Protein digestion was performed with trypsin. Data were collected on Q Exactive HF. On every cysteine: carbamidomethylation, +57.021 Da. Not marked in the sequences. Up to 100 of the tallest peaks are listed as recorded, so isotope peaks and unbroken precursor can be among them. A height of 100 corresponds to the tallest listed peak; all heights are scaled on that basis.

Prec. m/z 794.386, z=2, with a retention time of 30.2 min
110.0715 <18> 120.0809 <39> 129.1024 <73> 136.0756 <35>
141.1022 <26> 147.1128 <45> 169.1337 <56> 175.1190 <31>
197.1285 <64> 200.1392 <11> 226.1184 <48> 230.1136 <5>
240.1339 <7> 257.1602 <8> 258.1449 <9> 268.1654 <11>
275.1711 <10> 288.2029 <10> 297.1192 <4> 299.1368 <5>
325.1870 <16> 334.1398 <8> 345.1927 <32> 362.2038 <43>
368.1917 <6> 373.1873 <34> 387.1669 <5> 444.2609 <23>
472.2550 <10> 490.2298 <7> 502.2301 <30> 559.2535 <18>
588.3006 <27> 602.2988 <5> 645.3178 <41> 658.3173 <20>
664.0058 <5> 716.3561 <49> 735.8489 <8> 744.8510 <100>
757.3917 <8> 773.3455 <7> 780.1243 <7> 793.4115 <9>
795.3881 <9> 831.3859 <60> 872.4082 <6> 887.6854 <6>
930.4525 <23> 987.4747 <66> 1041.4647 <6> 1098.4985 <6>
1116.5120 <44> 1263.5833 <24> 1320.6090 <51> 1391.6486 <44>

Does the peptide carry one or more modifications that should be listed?
Nope.

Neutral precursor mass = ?
1586.757 Da, obtained as 2 × (m/z − 1.00728).

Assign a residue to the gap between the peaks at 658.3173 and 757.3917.
Observed 99.0744, residue mass 99.0684, matched to valine (V).

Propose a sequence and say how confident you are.
VPAGFEGVDAGPESQK
ID confidence: 99%

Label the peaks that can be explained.
147.1128 -> y1 +K, 275.1711 -> y2 +Q, 362.2038 -> y3 +S, 588.3006 -> y5 +PE, 645.3178 -> y6 +G, 716.3561 -> y7 +A, 831.3859 -> y8 +D, 930.4525 -> y9 +V, 987.4747 -> y10 +G, 1116.5120 -> y11 +E, 1263.5833 -> y12 +F, 1320.6090 -> y13 +G, 1391.6486 -> y14 +A, 744.8510 -> y15^2+ +P, 197.1285 -> b2 +VP, 268.1654 -> b3 +A, 325.1870 -> b4 +G, 472.2550 -> b5 +F, 658.3173 -> b7 +EG, 757.3917 -> b8 +V, 872.4082 -> b9 +D, 129.1024 -> y1-H2O, 257.1602 -> y2-H2O, 258.1449 -> y2-NH3, 1098.4985 -> y11-H2O, 735.8489 -> y15-H2O^2+, 169.1337 -> a2, 444.2609 -> a5, 226.1184 -> internal-PAG, 334.1398 -> internal-GFE, 373.1873 -> internal-PAGF, 502.2301 -> internal-PAGFE, 559.2535 -> internal-PAGFEG, 120.0809 -> imm(F)

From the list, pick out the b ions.
b2, b3, b4, b5, b7, b8 and b9.

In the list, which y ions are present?
y1, y2, y3, y5, y6, y7, y8, y9, y10, y11, y12, y13, y14 and y15.

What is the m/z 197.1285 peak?
That peak, m/z 197.1285, is b2: the first 2 residues (VP), charge 1+.

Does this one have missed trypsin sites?
No missed sites.